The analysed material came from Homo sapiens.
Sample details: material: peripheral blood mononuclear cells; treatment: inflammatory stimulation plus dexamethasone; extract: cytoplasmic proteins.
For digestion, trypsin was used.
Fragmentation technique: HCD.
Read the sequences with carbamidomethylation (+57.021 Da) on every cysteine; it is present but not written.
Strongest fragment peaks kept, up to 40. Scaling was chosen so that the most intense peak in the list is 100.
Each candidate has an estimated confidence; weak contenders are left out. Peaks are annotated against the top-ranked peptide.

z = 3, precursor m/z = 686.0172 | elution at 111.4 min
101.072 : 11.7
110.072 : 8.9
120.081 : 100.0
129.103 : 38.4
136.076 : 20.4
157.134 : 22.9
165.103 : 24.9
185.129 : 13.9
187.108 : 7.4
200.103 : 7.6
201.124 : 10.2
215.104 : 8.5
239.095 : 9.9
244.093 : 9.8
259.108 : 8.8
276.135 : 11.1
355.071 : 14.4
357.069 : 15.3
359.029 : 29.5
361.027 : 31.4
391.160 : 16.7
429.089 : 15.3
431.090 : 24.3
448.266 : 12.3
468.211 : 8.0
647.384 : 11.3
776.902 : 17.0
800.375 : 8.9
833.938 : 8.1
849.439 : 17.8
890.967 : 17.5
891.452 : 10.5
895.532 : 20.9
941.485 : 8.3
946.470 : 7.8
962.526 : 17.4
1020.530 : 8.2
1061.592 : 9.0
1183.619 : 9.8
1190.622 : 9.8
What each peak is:
647.384 → y5+
849.439 → y7+ +SD
962.526 → y8+ +L
1061.592 → y9+ +V
1190.622 → y10+ +E
776.902 → y14++
890.967 → y16++ +DL
276.135 → b2+ +FQ
391.160 → b3+ +D
129.103 → y1-H2O+
259.108 → b2-NH3+
946.470 → b17-H2O++
200.103 → internal GAA
101.072 → imm. Q
120.081 → imm. F
136.076 → imm. Y
Hits:
#1 FQDLGAAYEVLSDSEKRK, high, 90%
Mods: none
Formula: C90H142N24O31
Error: +1.2 ppm
Matched intensity: 49%
Cleavages seen: 8 of 17
Protein match: DnaJ homolog subfamily B member 11 (DNAJB11, Q9UBS4)
Organism: Homo sapiens
Order not fixed by the main ion series: F1-Q2, G5-Y8, S12-D13, S14-K18